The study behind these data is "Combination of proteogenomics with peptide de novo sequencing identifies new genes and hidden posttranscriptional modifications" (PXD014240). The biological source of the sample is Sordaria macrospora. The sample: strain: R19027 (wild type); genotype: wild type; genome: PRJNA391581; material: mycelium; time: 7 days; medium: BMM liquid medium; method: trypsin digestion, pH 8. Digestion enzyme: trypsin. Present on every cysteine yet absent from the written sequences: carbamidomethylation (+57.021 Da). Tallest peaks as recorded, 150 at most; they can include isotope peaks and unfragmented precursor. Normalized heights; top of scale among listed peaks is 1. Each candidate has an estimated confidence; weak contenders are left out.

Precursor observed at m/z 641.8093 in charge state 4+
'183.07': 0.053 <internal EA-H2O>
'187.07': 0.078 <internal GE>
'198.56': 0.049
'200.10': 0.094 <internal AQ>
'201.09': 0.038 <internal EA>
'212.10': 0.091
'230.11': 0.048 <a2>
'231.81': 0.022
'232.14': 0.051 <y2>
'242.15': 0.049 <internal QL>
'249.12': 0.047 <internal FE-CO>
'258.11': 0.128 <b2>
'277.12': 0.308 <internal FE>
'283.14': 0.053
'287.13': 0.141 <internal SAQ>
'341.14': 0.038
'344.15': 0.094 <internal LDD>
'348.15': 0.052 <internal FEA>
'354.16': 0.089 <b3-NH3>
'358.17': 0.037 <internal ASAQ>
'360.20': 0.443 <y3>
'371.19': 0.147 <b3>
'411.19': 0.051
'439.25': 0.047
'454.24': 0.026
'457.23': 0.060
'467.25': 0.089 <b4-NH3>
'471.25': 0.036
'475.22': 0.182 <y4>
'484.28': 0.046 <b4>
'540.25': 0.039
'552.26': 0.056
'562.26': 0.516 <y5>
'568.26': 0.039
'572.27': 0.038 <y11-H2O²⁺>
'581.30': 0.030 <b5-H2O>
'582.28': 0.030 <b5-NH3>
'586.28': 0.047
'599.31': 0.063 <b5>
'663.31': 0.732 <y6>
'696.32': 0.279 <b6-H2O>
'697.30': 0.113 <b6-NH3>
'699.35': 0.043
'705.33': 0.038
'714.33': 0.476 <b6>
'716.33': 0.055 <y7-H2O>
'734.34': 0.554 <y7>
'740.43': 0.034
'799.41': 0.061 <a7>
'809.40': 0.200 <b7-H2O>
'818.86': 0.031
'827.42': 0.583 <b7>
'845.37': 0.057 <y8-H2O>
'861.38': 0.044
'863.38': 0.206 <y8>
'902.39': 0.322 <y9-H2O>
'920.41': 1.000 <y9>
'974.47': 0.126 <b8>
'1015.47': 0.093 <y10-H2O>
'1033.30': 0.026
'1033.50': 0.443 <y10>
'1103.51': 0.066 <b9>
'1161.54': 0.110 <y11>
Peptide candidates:
1. QELLDDIFEAASAQLGEATSDQGR	0.99
Mods: none; Theoretical neutral mass: 2563.2038 Da; Intensity explained: 91%; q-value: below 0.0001; From protein: Vacuolar ATP synthase subunit E (SMACR_05215, A0A8S8ZQT9); Organism: Sordaria macrospora; Neutral mass: 2563.208 Da; Order taken from the database: Q1-E2, A10-A13, G23-R24